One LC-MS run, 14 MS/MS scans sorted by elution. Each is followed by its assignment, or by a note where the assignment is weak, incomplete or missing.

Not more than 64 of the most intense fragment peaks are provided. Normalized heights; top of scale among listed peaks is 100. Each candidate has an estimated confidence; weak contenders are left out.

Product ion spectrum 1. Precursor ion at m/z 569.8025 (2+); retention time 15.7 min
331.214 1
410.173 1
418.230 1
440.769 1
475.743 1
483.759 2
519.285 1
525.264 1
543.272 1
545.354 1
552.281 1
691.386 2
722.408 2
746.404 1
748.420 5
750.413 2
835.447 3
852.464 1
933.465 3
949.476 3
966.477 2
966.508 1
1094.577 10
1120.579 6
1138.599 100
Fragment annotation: y2 331.214; y4 545.354; y7 852.464; y8 966.508; y8++ 483.759; y9++ 519.285; y5-NH3 691.386; y6-NH3 748.420; y7-NH3 835.447; y7-NH3++ 418.230; y8-NH3 949.476; p 1138.599
Best candidate: TANSGYLTRR
Confidence in the match: good, 90%
Precursor mass error: +1.2 ppm

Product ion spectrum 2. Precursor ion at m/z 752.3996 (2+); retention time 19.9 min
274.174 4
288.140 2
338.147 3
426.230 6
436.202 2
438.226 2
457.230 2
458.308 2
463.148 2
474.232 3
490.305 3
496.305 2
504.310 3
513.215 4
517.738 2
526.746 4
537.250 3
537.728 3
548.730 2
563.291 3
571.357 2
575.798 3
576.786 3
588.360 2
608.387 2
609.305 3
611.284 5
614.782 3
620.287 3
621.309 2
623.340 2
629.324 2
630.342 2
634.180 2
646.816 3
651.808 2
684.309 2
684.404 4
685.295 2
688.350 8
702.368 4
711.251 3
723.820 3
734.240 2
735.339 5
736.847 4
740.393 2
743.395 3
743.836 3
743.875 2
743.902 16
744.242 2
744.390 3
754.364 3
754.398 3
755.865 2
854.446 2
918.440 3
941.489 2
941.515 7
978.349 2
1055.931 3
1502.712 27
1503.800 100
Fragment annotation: y4 458.308; y6 684.404; y9 941.515; y13++ 688.350; b4 426.230; b5 563.291; p-H2O++ 743.395; p-NH3++ 743.875
Best candidate: KPEAHGAEPEVALR
Confidence in the match: good, 90%
Precursor mass error: +0.3 ppm

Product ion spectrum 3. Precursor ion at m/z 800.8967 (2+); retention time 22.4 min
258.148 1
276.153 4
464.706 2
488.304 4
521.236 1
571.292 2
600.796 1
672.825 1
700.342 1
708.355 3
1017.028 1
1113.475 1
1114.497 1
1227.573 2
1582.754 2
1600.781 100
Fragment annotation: y2 276.153; y4 488.304; y12++ 708.355; b10 1113.475; y2-H2O 258.148; p 1600.781
Best candidate: NAPEERVDSDIVEK
Confidence in the match: tentative, 60%

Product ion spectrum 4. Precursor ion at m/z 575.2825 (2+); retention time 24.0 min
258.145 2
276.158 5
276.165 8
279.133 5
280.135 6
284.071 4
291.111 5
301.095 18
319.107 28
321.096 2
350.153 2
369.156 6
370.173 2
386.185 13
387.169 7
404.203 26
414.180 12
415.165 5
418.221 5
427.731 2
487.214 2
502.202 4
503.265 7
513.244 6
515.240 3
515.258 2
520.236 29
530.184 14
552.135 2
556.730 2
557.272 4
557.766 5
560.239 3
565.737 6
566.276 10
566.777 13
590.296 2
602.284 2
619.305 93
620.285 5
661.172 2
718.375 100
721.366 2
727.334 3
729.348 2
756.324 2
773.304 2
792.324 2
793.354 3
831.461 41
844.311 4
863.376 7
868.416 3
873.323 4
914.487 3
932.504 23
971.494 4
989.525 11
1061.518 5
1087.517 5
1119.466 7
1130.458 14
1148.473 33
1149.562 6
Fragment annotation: y2 276.165; y4 520.236; y5 619.305; y6 718.375; y7 831.461; y8 932.504; y9 989.525; b3 319.107; y5-NH3 602.284; y8-H2O 914.487; b3-H2O 301.095; b4-H2O 414.180; b5-H2O 513.244; a3 291.111; p-H2O++ 566.276; p 1149.562; p-H2O++ isotope 566.777
Best candidate: C[Carbamidomethyl]GTLVVDETR
Confidence in the match: firm, 99%
Precursor mass error: +0.8 ppm

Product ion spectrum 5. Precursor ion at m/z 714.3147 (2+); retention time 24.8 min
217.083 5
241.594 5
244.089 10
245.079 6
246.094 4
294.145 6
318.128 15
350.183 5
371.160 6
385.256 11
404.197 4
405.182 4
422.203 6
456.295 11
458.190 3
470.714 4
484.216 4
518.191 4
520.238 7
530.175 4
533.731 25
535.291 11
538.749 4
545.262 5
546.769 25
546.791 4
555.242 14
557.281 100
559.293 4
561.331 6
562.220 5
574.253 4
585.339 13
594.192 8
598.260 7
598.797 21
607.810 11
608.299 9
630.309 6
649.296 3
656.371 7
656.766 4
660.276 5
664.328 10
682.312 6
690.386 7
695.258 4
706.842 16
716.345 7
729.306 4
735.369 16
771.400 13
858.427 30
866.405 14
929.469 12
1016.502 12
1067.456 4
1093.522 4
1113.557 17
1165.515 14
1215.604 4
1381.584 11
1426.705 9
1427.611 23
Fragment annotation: y2 294.145; y3 422.203; y4 535.291; y5 664.328; y6 735.369; y7 866.405; b5 562.220; y3-H2O 404.197; y3-NH3 405.182; p-CH4SO++ 682.312; p 1427.611
Best candidate: VADEM[Oxidation]MAELQM[Oxidation]K
Confidence in the match: good, 90%
Precursor mass error: +0.4 ppm

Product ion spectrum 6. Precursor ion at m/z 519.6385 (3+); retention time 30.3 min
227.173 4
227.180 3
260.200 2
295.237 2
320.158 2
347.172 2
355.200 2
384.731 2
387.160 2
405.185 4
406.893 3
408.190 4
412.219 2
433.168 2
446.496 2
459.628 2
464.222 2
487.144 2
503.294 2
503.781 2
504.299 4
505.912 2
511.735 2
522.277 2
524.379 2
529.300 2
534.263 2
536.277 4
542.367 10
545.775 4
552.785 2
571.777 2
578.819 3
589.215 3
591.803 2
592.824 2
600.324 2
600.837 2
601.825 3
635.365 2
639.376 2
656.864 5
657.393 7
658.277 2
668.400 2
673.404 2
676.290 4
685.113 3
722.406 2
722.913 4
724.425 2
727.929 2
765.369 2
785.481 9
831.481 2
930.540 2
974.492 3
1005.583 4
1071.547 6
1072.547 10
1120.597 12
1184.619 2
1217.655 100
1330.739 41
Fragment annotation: y2 260.200; y5 542.367; y6 657.393; y7 785.481; y9 1005.583; y9++ 503.294; y10 1120.597; y11 1217.655; y12 1330.739; y13++ 722.406; b2 227.173; b11++ 600.837; y6-H2O 639.376; y7-NH3++ 384.731; y8-H2O 930.540; y11-H2O++ 600.324; y12-H2O++ 656.864; internal PDGYKD 676.290
Best candidate: LLLPDGYKDKGPIK
Confidence in the match: firm, 99%
Precursor mass error: -2.4 ppm

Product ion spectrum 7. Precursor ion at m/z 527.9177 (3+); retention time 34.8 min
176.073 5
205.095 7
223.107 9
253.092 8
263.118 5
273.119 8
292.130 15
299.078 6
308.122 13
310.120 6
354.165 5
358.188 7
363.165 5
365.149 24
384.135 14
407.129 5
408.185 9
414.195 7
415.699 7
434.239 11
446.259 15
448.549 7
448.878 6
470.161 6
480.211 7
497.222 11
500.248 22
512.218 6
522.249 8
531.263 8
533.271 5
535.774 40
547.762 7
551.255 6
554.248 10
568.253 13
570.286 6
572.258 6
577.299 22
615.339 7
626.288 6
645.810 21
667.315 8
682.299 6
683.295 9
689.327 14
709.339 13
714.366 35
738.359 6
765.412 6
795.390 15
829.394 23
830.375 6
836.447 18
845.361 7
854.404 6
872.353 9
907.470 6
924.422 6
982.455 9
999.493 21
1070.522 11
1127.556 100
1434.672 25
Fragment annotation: y4 446.259; y5 577.299; y6 714.366; y7 829.394; y9 999.493; y9++ 500.248; y10 1070.522; y10++ 535.774; y11 1127.556; y12++ 645.810; y13++ 689.327; y14 1434.672; b2 205.095; b3 292.130; b5 512.218; y9-NH3 982.455; p-NH3+++ 522.249; internal DH 253.092; internal GSY 308.122; internal GSYG 365.149; internal DHM 384.135
Best candidate: FGSYGAGIDHMLADK
Confidence in the match: firm, 99%
Precursor mass error: +1.2 ppm

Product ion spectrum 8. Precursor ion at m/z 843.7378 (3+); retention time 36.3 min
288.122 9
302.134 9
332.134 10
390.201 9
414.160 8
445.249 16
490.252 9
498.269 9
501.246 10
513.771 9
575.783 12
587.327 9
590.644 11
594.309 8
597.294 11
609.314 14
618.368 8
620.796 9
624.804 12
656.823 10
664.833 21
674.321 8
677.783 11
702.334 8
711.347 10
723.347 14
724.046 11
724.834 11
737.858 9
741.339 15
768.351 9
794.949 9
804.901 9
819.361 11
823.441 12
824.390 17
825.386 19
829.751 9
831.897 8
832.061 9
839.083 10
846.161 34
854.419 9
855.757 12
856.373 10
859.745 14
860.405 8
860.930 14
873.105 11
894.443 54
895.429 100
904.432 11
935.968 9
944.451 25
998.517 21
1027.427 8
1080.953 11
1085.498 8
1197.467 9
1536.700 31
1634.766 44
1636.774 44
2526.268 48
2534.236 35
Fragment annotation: y4 445.249; y6 723.347; y7 824.390; y8 895.429; b8 894.443; b13++ 711.347; b14++ 768.351; b15 1634.766; b13-H2O++ 702.334; internal ATD 288.122; internal VDS 302.134
Best candidate: KLYGVDSMPETAENVATDYGVNR
Confidence in the match: good, 90%
Precursor mass error: +2.5 ppm

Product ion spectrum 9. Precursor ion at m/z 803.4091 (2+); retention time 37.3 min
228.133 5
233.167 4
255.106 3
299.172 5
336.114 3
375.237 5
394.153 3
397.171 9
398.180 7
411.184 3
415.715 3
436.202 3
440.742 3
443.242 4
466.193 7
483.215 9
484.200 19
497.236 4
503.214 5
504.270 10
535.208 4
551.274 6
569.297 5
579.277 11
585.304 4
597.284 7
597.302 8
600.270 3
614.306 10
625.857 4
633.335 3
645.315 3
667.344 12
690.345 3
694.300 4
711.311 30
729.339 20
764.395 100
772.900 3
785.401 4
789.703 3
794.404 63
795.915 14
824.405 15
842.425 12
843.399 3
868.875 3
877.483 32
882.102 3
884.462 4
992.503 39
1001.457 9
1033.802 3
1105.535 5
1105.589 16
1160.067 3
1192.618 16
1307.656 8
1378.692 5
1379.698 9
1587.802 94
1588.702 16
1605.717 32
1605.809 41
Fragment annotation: y3 375.237; y4 504.270; y5 667.344; y6 764.395; y7 877.483; y8 992.503; y9 1105.589; y10 1192.618; y11 1307.656; y12 1378.692; b2 228.133; b3 299.172; b6 614.306; b7 729.339; b8 842.425; y11-H2O++ 645.315; b4-NH3 397.171; b5-H2O 483.215; b5-NH3 484.200; b6-NH3 597.284; b8-H2O 824.405; p-H2O++ 794.404; p 1605.809
Best candidate: QVADSLDLPYETVR
Confidence in the match: firm, 99%
Precursor mass error: -0.6 ppm

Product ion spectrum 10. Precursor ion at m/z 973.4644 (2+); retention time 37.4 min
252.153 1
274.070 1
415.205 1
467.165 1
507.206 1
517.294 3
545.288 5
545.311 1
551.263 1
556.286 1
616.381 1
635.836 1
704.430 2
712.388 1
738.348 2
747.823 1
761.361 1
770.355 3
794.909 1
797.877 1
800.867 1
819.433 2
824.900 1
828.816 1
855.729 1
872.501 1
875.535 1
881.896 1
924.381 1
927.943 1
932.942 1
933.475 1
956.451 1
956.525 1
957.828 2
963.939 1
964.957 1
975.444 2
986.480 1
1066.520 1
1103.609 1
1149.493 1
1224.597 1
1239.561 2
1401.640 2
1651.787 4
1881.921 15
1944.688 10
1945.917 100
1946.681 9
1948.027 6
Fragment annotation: y5 616.381; y9 1066.520; y12 1401.640; y14 1651.787; b4 545.288; a4 517.294; p-NH3++ 964.957; p 1945.917
Best candidate: FFLHYGDM[Oxidation]TDSTNLIR
Confidence in the match: good, 90%
Precursor mass error: +5.3 ppm

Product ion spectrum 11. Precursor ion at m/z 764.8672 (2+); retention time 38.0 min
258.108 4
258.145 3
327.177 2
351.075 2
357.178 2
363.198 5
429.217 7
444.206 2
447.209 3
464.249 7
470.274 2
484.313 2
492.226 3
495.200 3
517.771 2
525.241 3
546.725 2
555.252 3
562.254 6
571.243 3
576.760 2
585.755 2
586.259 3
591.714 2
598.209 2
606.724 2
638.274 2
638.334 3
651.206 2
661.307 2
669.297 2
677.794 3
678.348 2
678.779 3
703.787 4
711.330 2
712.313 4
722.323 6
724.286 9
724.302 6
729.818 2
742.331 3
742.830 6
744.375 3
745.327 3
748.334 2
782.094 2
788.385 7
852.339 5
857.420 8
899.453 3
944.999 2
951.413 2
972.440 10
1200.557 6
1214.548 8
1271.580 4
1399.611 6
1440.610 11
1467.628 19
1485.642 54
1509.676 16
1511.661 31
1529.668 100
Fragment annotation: y7 857.420; y7++ 429.217; y8 972.440; y10 1200.557; y11 1271.580; b3 258.145; b5 444.206; b8-H2O 711.330
Best candidate: SVAADIDGYLYADR
Confidence in the match: good, 90%
Precursor mass error: -0.5 ppm

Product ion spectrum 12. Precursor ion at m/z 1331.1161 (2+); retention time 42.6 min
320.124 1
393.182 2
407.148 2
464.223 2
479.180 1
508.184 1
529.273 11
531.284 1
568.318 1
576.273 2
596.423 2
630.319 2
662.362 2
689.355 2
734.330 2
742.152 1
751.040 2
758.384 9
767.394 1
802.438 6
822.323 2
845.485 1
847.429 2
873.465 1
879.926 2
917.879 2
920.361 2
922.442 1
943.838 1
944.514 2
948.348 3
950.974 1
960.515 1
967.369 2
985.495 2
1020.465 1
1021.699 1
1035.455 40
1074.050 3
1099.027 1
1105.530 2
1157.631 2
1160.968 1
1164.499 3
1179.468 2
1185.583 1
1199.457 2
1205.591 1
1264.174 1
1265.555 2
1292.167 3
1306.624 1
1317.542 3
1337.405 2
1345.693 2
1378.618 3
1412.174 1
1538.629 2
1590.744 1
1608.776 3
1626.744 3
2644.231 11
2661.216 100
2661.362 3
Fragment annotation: y4 464.223; y11 1035.455; y12 1164.499; y13 1265.555; y14 1378.618; y15 1538.629; b5 576.273; b6 689.355; b7 802.438; b8 873.465; b9 960.515; b14 1626.744; b14-H2O 1608.776; a8 845.485; p 2661.216
Best candidate: LTTMELIASYC[Carbamidomethyl]LTEPGSGSDAAAM[Oxidation]R
Confidence in the match: good, 90%
Precursor mass error: +1.7 ppm

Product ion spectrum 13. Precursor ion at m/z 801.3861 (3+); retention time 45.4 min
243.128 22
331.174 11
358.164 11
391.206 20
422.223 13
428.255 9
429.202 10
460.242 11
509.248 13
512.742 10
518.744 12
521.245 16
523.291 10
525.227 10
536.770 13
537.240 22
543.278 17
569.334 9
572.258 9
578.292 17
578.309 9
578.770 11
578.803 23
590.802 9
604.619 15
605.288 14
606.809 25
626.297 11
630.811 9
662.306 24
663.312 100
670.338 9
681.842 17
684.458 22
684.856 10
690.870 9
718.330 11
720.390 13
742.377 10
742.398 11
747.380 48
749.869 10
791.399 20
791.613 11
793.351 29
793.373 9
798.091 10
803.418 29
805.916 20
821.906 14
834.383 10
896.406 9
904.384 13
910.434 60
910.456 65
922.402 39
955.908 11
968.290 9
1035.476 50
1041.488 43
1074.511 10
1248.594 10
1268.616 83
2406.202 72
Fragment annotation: y5 605.288; y6 662.306; y7 793.351; y8 922.402; y9 1035.476; y12 1248.594; b6 537.240; b8 747.380; b9 910.434; b10 1041.488; b10++ 521.245; b13 1268.616; y8-H2O 904.384; a6 509.248
Best candidate: EAHAGAPLYMLGGVIEMGETEAR
Confidence in the match: firm, 98%
Precursor mass error: -1.7 ppm

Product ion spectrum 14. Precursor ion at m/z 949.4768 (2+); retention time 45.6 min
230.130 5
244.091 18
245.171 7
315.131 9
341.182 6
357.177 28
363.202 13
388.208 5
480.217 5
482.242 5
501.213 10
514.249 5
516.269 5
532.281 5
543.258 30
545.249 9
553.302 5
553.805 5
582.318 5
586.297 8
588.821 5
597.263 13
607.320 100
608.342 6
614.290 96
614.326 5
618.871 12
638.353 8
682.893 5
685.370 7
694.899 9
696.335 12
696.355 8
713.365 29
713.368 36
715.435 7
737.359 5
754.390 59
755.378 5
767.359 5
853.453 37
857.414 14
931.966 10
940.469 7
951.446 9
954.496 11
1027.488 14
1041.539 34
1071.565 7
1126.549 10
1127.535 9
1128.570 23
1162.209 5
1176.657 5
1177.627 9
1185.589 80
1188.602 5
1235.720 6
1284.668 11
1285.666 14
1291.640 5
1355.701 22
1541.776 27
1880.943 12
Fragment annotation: y3 363.202; y5 607.320; y6 754.390; y7 853.453; y8 954.496; y9 1041.539; y10 1128.570; y11 1185.589; y12 1284.668; y13 1355.701; y14 1541.776; b2 244.091; b3 357.177; b4 543.258; b5 614.290; b6 713.365; b8 857.414; b12 1291.640; y6-NH3 737.359; b5-NH3 597.263; b6-NH3 696.335; b10-H2O 1027.488; b11-H2O 1126.549; b11-NH3 1127.535; a5 586.297; a6 685.370; p-H2O++ 940.469; y12 isotope 1285.666
Best candidate: DQIWAVGSSTVFPFSTR
Confidence in the match: firm, 99%
Precursor mass error: +1.1 ppm

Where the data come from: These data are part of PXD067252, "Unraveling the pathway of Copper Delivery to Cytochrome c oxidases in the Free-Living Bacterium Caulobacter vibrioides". Origin (species): Caulobacter vibrioides NA1000. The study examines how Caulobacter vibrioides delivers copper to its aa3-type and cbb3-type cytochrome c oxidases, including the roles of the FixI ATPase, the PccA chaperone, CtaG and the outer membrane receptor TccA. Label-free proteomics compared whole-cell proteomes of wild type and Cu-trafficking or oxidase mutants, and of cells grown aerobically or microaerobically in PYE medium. Recorded for this sample: strain: NA1000; material: whole cells. Digestion was done with trypsin. Which instrument? timsTOF Pro.